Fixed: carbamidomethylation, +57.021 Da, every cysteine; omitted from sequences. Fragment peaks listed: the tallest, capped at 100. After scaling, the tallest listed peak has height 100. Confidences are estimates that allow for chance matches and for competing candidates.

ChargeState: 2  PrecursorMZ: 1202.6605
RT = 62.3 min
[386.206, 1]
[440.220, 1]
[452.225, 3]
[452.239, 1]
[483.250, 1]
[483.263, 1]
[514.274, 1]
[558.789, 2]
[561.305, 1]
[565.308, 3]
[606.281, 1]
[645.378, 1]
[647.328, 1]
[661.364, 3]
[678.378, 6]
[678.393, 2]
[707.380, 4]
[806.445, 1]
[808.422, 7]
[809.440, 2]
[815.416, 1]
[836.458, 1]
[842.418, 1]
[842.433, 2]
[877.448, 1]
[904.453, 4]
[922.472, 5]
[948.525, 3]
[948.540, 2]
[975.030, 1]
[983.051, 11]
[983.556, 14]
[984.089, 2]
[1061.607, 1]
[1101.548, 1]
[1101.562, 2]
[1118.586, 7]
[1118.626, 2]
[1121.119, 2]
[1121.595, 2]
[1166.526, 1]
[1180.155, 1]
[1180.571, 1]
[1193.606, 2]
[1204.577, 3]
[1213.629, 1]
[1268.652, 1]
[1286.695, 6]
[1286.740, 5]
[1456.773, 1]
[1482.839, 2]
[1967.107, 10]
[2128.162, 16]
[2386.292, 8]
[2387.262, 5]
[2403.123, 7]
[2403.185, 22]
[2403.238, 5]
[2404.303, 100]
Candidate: YLYPGLTNPVPAGIAAQLINYR (confidence 99%)
Elemental formula: C113H174N28O30
Calculated mass: 2403.2951 Da
Precursor error: +4.7 ppm
Bond coverage: 14 of 21
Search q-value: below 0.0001
Ion assignments: 452.23 -> y3+ +NYR; 565.31 -> y4+ +I; 678.39 -> y5+ +L; 806.45 -> y6+ +Q; 948.53 -> y8+ +AA; 1061.61 -> y9+ +I; 1118.63 -> y10+ +G; 1286.74 -> y12+ +PA; 1482.84 -> y14+ +PV; 983.05 -> y19++; 2128.16 -> y20+ +Y; 1121.12 -> y21++ +L; 440.22 -> b3+ +YLY; 707.38 -> b6+ +PGL; 808.42 -> b7+ +T; 922.47 -> b8+ +N; 1118.59 -> b10+ +PV; 1286.70 -> b12+ +PA; 1456.77 -> b14+ +GI; 661.36 -> y5-NH3+; 904.45 -> b8-H2O+; 1101.56 -> b10-NH3+; 1268.65 -> b12-H2O+; 2404.30 -> parent+; 983.56 -> y19++ isotope

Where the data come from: Taxon: Chryseobacterium nematophagum. The sample: material: culture supernatant (secreted proteins); time: overnight culture; extract: TCA precipitation. Digest: trypsin. Data acquired on timsTOF HT.